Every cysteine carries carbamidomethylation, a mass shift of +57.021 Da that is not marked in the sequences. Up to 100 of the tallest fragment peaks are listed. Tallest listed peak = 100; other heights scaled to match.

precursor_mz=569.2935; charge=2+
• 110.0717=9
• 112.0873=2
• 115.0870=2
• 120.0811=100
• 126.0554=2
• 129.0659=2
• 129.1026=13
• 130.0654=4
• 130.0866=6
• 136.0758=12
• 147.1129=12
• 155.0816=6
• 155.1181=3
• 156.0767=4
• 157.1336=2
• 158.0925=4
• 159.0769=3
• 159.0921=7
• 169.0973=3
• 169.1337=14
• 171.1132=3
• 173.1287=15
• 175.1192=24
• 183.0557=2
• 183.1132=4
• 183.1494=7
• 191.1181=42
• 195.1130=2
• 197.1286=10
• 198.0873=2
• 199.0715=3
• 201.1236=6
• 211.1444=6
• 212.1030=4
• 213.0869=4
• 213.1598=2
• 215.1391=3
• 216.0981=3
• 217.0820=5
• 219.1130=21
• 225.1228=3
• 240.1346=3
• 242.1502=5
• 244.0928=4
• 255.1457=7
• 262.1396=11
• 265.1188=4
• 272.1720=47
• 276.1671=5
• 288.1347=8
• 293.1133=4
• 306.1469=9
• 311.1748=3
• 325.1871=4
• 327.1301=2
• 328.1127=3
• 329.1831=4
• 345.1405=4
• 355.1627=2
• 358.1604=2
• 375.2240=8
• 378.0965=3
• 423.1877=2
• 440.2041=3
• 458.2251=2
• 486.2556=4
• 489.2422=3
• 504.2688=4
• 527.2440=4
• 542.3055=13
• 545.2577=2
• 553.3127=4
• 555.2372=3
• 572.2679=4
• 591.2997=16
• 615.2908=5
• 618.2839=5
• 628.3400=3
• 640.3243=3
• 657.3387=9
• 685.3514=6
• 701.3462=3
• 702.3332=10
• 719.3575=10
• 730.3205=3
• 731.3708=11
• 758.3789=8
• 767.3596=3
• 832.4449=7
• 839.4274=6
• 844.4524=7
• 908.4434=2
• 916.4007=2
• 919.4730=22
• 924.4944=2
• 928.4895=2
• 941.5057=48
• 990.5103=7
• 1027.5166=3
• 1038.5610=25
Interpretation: FASLQSEIDK
Certainty: very high
Could also be: none close
Chemical formula: C50H80N12O18
Precursor error: +1.0 ppm
Share of listed intensity explained: 41%
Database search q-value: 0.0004
Protein: Protein BCCIP homolog (LOC118270656, A0A2H1X1Z7)
Residues: 186-195
Specificity: one end was not made by the enzyme
Order not shown by the fragments: none
What each peak is:
120.0811 F immonium
129.1026 y1-H2O
130.0866 y1-NH3
147.1129 y1
191.1181 a2
219.1130 b2
262.1396 y2
288.1347 b3-H2O
306.1469 b3
327.1301 int(QSE-H2O)
329.1831 int(SLQ)
345.1405 int(QSE)
358.1604 int(EID)
375.2240 y3
458.2251 int(LQSE)
486.2556 y4-H2O
504.2688 y4
591.2997 y5
701.3462 y6-H2O
702.3332 y6-NH3
719.3575 y6
832.4449 y7
919.4730 y8
990.5103 y9

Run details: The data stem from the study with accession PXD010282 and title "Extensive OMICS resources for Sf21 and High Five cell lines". Species in the dataset: Spodoptera frugiperda and Trichoplusia ni. Sample details: strain: Sf21; material: cells; extract: tryptic peptides, high pH reversed-phase prefractionated; method: MaxQuant Andromeda peak list, HCD FTMS. enzyme=trypsin. The peak lists were processed by MaxQuant, which moves fragments of known charge to their 1+ m/z.